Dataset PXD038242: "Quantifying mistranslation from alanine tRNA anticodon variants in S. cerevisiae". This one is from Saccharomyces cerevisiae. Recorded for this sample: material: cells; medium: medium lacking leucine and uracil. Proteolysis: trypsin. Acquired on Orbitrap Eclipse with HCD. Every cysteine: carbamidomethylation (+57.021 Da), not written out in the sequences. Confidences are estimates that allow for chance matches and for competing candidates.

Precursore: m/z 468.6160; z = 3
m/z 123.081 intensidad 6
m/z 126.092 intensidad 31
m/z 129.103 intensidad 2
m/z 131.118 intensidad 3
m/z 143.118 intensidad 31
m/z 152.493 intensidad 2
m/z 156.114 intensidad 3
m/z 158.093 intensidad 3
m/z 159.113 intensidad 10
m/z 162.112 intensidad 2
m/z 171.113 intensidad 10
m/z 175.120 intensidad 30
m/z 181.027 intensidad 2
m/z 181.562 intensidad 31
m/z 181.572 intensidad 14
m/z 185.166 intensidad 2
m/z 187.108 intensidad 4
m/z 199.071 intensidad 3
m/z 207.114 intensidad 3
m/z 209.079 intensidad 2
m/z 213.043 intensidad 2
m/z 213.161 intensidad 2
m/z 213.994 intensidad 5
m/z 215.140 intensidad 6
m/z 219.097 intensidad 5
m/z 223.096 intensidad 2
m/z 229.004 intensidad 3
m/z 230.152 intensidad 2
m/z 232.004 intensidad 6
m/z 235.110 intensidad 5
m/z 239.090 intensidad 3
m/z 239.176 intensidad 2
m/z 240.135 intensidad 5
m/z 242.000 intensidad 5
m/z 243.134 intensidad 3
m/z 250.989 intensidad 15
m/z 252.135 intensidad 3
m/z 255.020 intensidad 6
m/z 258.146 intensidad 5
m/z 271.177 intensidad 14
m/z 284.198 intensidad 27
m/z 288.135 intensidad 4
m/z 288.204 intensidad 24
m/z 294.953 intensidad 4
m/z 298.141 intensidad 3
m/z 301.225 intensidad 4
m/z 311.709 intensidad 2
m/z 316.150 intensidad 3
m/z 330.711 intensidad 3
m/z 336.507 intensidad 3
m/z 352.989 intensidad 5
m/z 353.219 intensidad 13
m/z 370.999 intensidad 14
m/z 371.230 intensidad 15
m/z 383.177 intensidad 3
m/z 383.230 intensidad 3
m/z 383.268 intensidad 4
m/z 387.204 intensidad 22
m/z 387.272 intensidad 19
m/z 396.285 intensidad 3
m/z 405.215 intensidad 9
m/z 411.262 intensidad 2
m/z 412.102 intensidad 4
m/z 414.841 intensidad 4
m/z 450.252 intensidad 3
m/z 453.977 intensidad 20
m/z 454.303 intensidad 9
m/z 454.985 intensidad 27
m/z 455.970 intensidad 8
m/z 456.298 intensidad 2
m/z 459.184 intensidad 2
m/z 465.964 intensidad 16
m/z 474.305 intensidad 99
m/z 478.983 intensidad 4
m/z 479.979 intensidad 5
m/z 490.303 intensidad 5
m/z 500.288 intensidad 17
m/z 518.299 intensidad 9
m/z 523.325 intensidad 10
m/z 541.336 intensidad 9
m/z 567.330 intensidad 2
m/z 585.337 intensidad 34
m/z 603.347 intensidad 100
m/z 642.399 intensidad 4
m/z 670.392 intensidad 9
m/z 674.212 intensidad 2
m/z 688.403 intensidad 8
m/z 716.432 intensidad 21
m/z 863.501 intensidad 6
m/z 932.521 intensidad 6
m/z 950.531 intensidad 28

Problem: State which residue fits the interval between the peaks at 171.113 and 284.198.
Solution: Delta = 113.085; match: leucine or isoleucine (L/I) (residue mass 113.084).

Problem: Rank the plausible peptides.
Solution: {"AVLK[+42.0106]SFLESVIR": "99%"}

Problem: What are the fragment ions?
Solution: Imm-K(ac)-NH3 = 126.092, a2 = 143.118, y1-NH3 = 158.093, int SV-CO = 159.113, b2 = 171.113, y1 = 175.120, int VL-CO = 185.166, int SV = 187.108, int SF-CO = 207.114, int VL = 213.161, int LE-CO = 215.140, int K[+42.0106]S-CO = 230.152, int SF = 235.110, int K[+42.0106]S-H2O = 240.135, int LE = 243.134, int K[+42.0106]S = 258.146, y2-NH3 = 271.177, b3 = 284.198, y2 = 288.204, int ESV-H2O = 298.141, int ESV = 316.150, int LK[+42.0106]S-H2O = 353.219, int LK[+42.0106]S = 371.230, int VLK[+42.0106] = 383.268, int K[+42.0106]SF-H2O = 387.204, y3 = 387.272, int K[+42.0106]SF = 405.215, b4 = 454.303, y4-H2O = 456.298, y4 = 474.305, int LK[+42.0106]SF = 518.299, b5-H2O = 523.325, b5 = 541.336, y5-H2O = 585.337, y5 = 603.347, b6-H2O = 670.392, b6 = 688.403, y6 = 716.432, y7 = 863.501, y8-H2O = 932.521, y8 = 950.531

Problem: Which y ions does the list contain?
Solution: y1, y2, y3, y4, y5, y6, y7 and y8.

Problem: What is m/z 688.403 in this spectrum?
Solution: The ion observed at m/z 688.403 is b6. It represents the first 6 residues (AVLKSF), charge 1+.

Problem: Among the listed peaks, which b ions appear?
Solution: b2, b3, b4, b5 and b6.